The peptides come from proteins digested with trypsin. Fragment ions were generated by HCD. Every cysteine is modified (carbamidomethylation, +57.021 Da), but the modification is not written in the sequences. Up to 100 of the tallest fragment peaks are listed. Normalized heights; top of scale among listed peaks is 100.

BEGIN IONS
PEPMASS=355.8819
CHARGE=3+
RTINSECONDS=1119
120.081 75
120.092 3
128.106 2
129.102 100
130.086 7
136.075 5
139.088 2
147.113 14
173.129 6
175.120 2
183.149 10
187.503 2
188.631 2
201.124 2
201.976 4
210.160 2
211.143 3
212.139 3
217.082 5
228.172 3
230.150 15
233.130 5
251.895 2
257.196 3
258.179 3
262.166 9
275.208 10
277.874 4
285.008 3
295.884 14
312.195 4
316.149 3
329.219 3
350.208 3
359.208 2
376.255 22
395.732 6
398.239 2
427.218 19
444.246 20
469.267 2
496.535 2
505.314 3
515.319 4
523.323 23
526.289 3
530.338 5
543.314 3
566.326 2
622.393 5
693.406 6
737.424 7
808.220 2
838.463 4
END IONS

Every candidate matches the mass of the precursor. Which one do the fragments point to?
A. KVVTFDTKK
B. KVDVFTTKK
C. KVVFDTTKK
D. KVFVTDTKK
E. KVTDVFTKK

Best fit: E

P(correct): 99%
Assigned peaks:
  129.102 y(1)-H2O+
  120.081 F immonium
  523.323 y(4)+
  376.255 y(3)+
  444.246 b(4)+
  427.218 b(4)-NH3+
  230.150 internal TK
  147.113 y(1)+
  275.208 y(2)+
  262.166 y(4)++
  737.424 y(6)+
  130.086 y(1)-NH3+
  173.129 internal VT-CO
  217.082 internal TD
  622.393 y(5)+
  838.463 y(7)+
  515.319 a(5)+
  312.195 b(3)-NH3+
  228.172 b(2)+
  329.219 b(3)+
  543.314 b(5)+
  505.314 y(4)-H2O+
  526.289 b(5)-NH3+
  316.149 internal VTD
  258.179 y(2)-NH3+
  211.143 b(2)-NH3+
  350.208 p-NH3+++
  212.139 internal TK-H2O
  257.196 y(2)-H2O+
  469.267 y(8)++
  188.631 y(3)++
  201.124 internal VT
  210.160 b(2)-H2O+